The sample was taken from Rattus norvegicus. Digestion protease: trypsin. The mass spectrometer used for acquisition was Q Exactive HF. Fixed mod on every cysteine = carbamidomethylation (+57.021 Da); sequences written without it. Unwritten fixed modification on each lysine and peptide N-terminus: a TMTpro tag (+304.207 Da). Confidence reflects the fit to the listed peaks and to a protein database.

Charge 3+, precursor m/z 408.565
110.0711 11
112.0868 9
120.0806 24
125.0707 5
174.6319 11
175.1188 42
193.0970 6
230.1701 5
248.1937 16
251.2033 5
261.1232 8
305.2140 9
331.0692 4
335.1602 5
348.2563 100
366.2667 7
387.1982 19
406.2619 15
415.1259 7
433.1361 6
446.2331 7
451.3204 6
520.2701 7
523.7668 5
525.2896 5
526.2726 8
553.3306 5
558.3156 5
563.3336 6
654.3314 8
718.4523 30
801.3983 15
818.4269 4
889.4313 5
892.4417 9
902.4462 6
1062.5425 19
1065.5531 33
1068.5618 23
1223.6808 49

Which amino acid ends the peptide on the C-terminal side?
Arginine (R).

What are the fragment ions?
175.12 [y1], 387.20 [y3], 818.43 [y6], 406.26 [b1], 553.33 [b2], 525.29 [b6^2+], 526.27 [y4-17], 654.33 [y5-17], 801.40 [y6-17], 1223.68 [parent], 112.09 [Imm-R-17], 120.08 [Imm-F], 305.21 [whole tag]

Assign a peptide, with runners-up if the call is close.
TFQRPDR (95%)

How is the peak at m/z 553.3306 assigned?
That peak, m/z 553.3306, is b2: the first 2 residues (TF), charge 1+.

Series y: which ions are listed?
y1, y3 and y6.

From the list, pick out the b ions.
b1, b2 and b6.